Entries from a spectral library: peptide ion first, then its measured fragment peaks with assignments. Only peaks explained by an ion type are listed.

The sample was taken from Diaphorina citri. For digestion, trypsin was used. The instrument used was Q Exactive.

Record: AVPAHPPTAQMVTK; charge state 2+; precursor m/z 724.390
110.071 [0.80] <immonium H>; 129.102 [0.23] <y1-H2O>; 130.086 [0.08] <y1-NH3>; 141.102 [0.06] <internal-PA-CO>; 143.118 [0.16] <a2>;
147.113 [0.12] <y1>; 169.097 [0.13] <internal-PA>; 248.160 [0.14] <y2>; 268.165 [0.08] <b3>; 306.156 [0.34] <internal-PAH>;
448.267 [0.13] <a5>; 476.260 [0.22] <b5>; 486.763 [0.23] <y9++>; 546.290 [0.06] <y10-H2O++>; 555.291 [0.17] <y10++>;
639.338 [0.25] <y12++>; 875.466 [0.10] <y8>; 972.518 [1.00] <y9>
Match confidence: 0.99

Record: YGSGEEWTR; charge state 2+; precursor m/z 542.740
84.045 [0.09] <immonium E-H2O>; 102.055 [0.08] <immonium E>; 136.076 [1.00] <immonium Y>; 159.090 [0.05] <immonium W>; 175.119 [0.10] <y1>;
221.092 [0.14] <b2>; 591.285 [0.08] <y4>; 864.386 [0.07] <y7>; 921.401 [0.13] <y8>
Match confidence: 0.98

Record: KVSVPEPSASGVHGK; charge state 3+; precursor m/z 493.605
102.055 [0.15] <immonium E>; 110.072 [0.39] <immonium H>; 129.102 [1.00] <y1-H2O>; 130.086 [0.16] <y1-NH3>; 147.113 [0.18] <y1>;
157.097 [0.12] <internal-GV>; 185.093 [0.16] <internal-PS>; 199.108 [0.09] <internal-PE-CO>; 227.103 [0.42] <internal-PE>; 341.194 [0.41] <y3>;
414.271 [0.33] <b4>; 420.221 [0.25] <y9++>; 584.317 [0.32] <y6>; 640.369 [0.27] <b6>; 655.359 [0.23] <y7>;
742.390 [0.20] <y8>; 839.441 [0.29] <y9>
Match confidence: 0.99

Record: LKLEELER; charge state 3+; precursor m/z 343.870
84.045 [0.13] <immonium E-H2O>; 84.081 [0.40] <immonium K-NH3>; 86.097 [1.00] <immonium L/I>; 102.055 [0.12] <immonium E>; 158.092 [0.06] <y1-NH3>;
175.119 [0.21] <y1>; 242.185 [0.06] <b2>; 243.134 [0.03] <internal-LE>; 304.160 [0.18] <y2>; 353.217 [0.04] <internal-KLE-H2O>;
371.231 [0.03] <internal-KLE>; 417.245 [0.11] <y3>; 528.271 [0.03] <y4-H2O>; 546.281 [0.03] <y4>; 675.332 [0.03] <y5>;
788.418 [0.05] <y6>
Match confidence: 0.99